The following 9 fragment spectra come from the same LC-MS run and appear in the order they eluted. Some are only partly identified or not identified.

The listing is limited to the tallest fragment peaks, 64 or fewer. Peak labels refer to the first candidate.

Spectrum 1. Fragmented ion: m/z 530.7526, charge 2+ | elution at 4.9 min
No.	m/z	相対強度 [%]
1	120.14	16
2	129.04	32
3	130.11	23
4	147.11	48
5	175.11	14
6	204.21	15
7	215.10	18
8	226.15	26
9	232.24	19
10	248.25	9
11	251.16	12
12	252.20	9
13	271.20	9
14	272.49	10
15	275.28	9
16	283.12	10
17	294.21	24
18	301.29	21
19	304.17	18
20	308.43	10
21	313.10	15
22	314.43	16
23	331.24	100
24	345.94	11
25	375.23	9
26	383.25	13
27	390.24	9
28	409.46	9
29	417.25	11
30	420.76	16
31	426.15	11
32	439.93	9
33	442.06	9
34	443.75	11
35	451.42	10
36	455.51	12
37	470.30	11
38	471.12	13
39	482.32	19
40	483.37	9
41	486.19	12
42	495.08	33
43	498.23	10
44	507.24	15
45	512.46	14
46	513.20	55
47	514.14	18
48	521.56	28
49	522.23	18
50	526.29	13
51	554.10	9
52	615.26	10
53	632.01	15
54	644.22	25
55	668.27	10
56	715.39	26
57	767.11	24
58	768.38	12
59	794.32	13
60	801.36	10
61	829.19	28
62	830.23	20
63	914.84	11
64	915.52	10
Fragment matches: 120.14 [imm(F)], 129.04 [y_1-H2O], 147.11 [y_1], 204.21 [a_2], 232.24 [b_2], 294.21 [y_2], 345.94 [b_3], 417.25 [b_4], 495.08 [y_9++], 507.24 [y_5], 554.10 [b_5], 644.22 [y_6], 668.27 [b_7], 715.39 [y_7]
First choice: AC(cam)NAHGGVFK
ID confidence: firm
Lower-ranked matches: nothing close
Modified residues: carbamidomethylation on C2; Elemental formula: C45H69N15O13S; Theoretical neutral mass: 1059.4920 Da; Precursor error: -1.3 ppm; Neutral mass: 1059.491 Da

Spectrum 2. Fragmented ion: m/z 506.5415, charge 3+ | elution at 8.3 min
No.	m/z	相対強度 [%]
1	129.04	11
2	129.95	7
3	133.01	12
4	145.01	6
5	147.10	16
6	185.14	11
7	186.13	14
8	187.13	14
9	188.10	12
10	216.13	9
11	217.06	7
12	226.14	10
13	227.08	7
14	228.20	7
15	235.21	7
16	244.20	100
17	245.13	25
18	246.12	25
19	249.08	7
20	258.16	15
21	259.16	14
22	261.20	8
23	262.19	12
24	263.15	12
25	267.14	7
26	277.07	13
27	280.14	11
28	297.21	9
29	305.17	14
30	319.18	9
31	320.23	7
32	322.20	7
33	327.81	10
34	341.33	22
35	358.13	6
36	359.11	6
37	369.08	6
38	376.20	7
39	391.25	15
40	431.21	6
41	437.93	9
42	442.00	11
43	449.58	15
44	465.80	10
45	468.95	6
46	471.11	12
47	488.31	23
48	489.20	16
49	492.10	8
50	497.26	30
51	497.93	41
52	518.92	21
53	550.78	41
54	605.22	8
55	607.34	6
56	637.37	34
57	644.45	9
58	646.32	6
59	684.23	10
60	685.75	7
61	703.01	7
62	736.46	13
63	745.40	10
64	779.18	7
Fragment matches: 145.01 [b_2], 277.07 [a_3], 305.17 [b_3 or y_2-NH3], 322.20 [y_2], 437.93 [y_7++], 497.26 [b_5-H2O], 550.78 [y_9++], 605.22 [y_5-H2O], 607.34 [y_10++], 644.45 [b_6]
First choice: SGC(cam)IPENHGEDM(ox)R
ID confidence: good
Lower-ranked matches: nothing close
Modified residues: carbamidomethylation on C3 and oxidation on M12; Elemental formula: C58H92N20O24S2; Theoretical neutral mass: 1516.6035 Da; Precursor error: -0.5 ppm; Neutral mass: 1516.603 Da

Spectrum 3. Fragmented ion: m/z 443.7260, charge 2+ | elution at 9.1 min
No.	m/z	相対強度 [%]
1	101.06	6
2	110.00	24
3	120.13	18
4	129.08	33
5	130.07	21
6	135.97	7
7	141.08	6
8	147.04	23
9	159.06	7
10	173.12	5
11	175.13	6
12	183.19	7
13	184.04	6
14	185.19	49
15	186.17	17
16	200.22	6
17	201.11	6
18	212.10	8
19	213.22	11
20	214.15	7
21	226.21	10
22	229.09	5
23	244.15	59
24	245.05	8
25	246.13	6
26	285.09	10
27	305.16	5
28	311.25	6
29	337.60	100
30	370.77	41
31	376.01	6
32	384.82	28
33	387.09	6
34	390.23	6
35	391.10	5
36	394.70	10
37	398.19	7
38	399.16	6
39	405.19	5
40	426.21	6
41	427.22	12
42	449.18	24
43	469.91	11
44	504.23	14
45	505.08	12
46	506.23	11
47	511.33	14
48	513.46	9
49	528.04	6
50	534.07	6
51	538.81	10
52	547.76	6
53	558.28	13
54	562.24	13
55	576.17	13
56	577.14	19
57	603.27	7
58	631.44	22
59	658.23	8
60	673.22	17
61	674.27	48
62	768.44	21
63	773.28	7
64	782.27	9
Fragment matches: 129.08 [y_1-H2O], 147.04 [y_1], 212.10 [b_2-NH3], 226.21 [y_2-H2O], 229.09 [b_2], 244.15 [y_2], 376.01 [b_3], 511.33 [y_5], 658.23 [y_6]
First choice: NNM(ox)GPIPK
ID confidence: good
Lower-ranked matches: nothing close
Modified residues: oxidation on M3; Elemental formula: C37H63N11O12S; Theoretical neutral mass: 885.4378 Da; Precursor error: -0.4 ppm; Neutral mass: 885.437 Da

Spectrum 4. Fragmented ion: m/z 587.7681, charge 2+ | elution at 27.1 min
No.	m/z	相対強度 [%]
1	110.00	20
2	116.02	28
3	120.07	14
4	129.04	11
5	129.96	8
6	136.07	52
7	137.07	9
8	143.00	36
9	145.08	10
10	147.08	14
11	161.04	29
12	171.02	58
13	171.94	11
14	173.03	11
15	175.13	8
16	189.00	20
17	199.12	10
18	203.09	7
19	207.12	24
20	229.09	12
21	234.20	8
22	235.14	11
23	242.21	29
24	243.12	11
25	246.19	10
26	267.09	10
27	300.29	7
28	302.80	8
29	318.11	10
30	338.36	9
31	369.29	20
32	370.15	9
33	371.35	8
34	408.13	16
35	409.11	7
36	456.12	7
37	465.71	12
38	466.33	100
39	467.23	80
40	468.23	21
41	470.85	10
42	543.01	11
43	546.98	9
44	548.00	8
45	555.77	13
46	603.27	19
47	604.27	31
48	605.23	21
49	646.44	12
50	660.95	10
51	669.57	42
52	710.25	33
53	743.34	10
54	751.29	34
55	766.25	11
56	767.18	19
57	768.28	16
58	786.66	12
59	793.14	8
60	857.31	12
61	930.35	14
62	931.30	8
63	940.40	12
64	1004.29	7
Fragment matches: 120.07 [imm(F)], 129.04 [y_1-H2O], 143.00 [a_2], 147.08 [y_1], 171.02 [b_2], 300.29 [b_3-H2O], 318.11 [b_3], 466.33 [y_4], 710.25 [y_6], 857.31 [y_7], 1004.29 [y_8]
First choice: AVM(ox)FPM(ox)STMK
ID confidence: good
Lower-ranked matches: nothing close
Modified residues: oxidation on M3 and oxidation on M6; Elemental formula: C50H83N11O15S3; Theoretical neutral mass: 1173.5232 Da; Precursor error: -1.3 ppm; Neutral mass: 1173.522 Da

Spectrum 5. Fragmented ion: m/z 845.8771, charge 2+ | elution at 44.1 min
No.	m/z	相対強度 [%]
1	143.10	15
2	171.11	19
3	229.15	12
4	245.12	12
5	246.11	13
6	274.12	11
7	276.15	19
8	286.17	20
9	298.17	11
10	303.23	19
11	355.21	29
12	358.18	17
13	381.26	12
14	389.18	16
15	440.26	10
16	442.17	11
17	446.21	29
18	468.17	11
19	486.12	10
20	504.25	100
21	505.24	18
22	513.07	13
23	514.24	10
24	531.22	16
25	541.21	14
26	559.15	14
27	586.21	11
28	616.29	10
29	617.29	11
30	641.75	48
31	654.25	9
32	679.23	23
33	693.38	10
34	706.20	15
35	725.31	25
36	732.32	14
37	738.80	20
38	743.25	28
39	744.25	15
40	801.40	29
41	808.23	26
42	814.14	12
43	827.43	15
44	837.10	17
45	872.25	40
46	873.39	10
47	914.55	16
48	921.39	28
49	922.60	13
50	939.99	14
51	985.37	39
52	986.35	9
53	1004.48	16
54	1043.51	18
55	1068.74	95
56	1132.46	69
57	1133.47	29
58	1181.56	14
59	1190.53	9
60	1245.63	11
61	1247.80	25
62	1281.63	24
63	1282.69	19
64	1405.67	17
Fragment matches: 143.10 [a_2], 171.11 [b_2], 276.15 [y_2-H2O], 286.17 [b_3], 381.26 [y_3], 446.21 [b_4], 531.22 [a_5], 541.21 [b_5-H2O], 559.15 [b_5], 706.20 [b_6], 743.25 [y_6], 744.25 [y_6 isotope], 801.40 [b_7-H2O], 837.10 [parent-H2O++], 872.25 [y_7], 873.39 [y_7 isotope], 985.37 [y_8], 986.35 [y_8 isotope], 1132.46 [y_9], 1133.47 [y_9 isotope], 1245.63 [y_10], 1405.67 [y_11]
First choice: GLDC(cam)IFLETNM(ox)SM(ox)K
ID confidence: firm
Lower-ranked matches: nothing close
Modified residues: carbamidomethylation on C4, oxidation on M11 and oxidation on M13; Elemental formula: C70H115N17O25S3; Theoretical neutral mass: 1689.7412 Da; Precursor error: -0.9 ppm; Neutral mass: 1689.740 Da

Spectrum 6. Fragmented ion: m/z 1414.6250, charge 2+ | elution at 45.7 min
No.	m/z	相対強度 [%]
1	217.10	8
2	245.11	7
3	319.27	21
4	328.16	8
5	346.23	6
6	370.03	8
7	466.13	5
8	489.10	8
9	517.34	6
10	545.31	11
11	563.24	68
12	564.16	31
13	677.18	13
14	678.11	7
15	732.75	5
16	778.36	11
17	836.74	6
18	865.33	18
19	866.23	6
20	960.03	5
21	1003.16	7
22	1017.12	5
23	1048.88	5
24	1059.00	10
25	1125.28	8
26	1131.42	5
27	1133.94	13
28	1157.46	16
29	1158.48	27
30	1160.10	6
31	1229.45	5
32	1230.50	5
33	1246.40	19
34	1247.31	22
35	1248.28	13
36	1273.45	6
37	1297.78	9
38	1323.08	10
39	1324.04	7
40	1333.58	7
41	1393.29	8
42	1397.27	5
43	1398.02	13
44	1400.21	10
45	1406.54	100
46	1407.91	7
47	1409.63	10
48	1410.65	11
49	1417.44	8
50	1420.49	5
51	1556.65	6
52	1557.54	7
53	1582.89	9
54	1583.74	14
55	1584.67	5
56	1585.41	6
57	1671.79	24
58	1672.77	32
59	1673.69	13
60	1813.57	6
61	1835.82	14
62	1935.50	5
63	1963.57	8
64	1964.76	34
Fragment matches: 319.27 [y_3], 370.03 [b_4], 466.13 [y_4], 489.10 [a_5], 517.34 [b_5], 545.31 [y_5-H2O], 563.24 [y_5], 564.16 [y_5 isotope], 677.18 [y_6], 678.11 [y_6 isotope], 778.36 [y_7], 865.33 [y_8], 866.23 [y_8 isotope], 1003.16 [b_9], 1131.42 [b_10], 1157.46 [y_10], 1229.45 [b_11-NH3], 1246.40 [b_11], 1323.08 [y_22++], 1406.54 [parent-NH3++], 1409.63 [b_12], 1556.65 [b_13], 1557.54 [b_13 isotope], 1582.89 [y_13], 1671.79 [b_14], 1963.57 [b_16], 1964.76 [y_16-NH3]
First choice: SPNAFSENRQDYFDYESTNPFTAK
ID confidence: firm
Lower-ranked matches: nothing close
Modified residues: none; Elemental formula: C125H174N32O44; Theoretical neutral mass: 2827.2362 Da; Precursor error: -0.3 ppm; Neutral mass: 2827.235 Da

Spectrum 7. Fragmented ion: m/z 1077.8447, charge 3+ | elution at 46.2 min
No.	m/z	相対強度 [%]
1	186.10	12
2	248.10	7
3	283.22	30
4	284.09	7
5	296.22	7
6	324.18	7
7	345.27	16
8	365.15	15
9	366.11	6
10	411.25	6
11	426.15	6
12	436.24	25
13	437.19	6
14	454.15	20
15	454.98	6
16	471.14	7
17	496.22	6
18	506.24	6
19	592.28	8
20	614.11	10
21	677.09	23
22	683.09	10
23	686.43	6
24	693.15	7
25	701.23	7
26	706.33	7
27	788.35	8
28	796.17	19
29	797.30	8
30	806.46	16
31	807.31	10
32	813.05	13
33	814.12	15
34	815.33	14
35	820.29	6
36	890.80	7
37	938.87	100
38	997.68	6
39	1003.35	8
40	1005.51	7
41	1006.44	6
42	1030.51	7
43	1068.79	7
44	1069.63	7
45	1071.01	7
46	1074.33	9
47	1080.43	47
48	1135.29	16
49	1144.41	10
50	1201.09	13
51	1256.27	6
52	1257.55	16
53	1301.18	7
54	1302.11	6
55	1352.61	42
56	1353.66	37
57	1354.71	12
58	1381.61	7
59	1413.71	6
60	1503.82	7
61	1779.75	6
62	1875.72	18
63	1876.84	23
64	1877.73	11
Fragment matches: 248.10 [y_2], 296.22 [b_3-H2O], 345.27 [y_3], 454.15 [b_5-H2O], 454.98 [b_5-H2O isotope], 592.28 [y_5], 614.11 [b_6-H2O], 677.09 [y_12++], 701.23 [b_7-H2O], 706.33 [y_6], 938.87 [y_17++], 1005.51 [y_9], 1074.33 [b_10], 1135.29 [y_21-H2O++], 1144.41 [y_21++], 1257.55 [y_23++], 1352.61 [y_12], 1353.66 [y_12 isotope], 1875.72 [y_17], 1876.84 [y_17 isotope]
First choice: EPSSAC(cam)SLLEPGKPPESLPSYGELNSC(cam)PTK
ID confidence: good
Lower-ranked matches: nothing close
Modified residues: carbamidomethylation on C6 and carbamidomethylation on C27; Elemental formula: C138H219N35O50S2; Theoretical neutral mass: 3230.5111 Da; Precursor error: +0.3 ppm; Neutral mass: 3230.512 Da

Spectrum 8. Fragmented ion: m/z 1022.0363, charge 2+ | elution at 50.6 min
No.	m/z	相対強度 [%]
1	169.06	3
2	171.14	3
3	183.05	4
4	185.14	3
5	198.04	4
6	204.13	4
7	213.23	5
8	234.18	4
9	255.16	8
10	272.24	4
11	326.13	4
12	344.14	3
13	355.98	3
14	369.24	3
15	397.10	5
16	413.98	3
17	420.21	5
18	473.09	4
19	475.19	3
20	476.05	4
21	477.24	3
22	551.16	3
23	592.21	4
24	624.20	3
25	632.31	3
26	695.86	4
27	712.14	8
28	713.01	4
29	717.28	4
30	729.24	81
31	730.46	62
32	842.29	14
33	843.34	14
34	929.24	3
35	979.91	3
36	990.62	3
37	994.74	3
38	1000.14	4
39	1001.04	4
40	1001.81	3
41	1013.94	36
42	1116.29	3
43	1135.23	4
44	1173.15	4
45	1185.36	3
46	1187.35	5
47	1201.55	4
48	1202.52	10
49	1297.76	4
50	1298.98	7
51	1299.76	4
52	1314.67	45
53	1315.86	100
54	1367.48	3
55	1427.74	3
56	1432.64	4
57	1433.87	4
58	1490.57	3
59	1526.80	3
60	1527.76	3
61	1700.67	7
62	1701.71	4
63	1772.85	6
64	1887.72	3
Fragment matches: 255.16 [y_2-NH3], 272.24 [y_2], 712.14 [b_6-NH3], 713.01 [b_6-NH3 isotope], 729.24 [b_6], 842.29 [y_8], 1013.94 [parent-NH3++], 1201.55 [b_10], 1297.76 [y_12-NH3], 1314.67 [y_12], 1526.80 [y_14], 1527.76 [y_14 isotope]
First choice: RFNVPDPYPDSTLVGLPR
ID confidence: tentative
Lower-ranked matches: nothing close
Neutral mass: 2042.058 Da

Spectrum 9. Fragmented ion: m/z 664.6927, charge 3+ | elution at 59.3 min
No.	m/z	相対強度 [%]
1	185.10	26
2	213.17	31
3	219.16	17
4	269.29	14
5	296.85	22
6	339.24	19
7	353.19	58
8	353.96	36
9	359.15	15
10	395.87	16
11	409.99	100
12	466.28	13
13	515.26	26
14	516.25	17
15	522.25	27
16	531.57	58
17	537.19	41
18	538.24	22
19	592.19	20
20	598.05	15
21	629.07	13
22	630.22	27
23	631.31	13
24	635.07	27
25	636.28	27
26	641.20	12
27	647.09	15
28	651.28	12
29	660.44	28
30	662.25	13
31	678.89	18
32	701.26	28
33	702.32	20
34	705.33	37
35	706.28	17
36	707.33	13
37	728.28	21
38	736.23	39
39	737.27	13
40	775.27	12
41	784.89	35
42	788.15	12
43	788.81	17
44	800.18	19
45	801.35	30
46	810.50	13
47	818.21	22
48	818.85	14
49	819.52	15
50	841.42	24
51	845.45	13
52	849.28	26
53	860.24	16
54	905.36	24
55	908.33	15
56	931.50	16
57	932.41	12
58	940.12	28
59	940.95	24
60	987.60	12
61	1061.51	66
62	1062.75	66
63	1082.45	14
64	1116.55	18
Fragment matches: 353.19 [b_6++], 409.99 [b_7++], 466.28 [b_8++], 522.25 [y_4], 531.57 [y_9++], 629.07 [b_11++], 635.07 [y_5], 705.33 [b_6], 706.28 [b_6 isotope], 736.23 [y_6], 737.27 [y_6 isotope], 818.21 [y_14++ or b_7], 849.28 [y_7], 931.50 [b_8], 940.12 [y_16++], 1061.51 [y_9]
First choice: IPM(ox)LPHLLPDITLTC(cam)NK
ID confidence: firm
Lower-ranked matches: nothing close
Modified residues: oxidation on M3 and carbamidomethylation on C15; Elemental formula: C89H150N22O25S2; Theoretical neutral mass: 1991.0584 Da; Precursor error: -1.1 ppm; Neutral mass: 1991.056 Da

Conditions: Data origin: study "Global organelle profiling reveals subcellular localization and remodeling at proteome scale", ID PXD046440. Species listed for the study: Homo sapiens and Human coronavirus OC43. Conditions of this sample: strain: HEK293; material: cells. Proteolytic enzyme: trypsin. Fragmentation was carried out by HCD, with Orbitrap Fusion Lumos as the instrument. Low-resolution MS/MS; allow 0.5 m/z on fragment masses.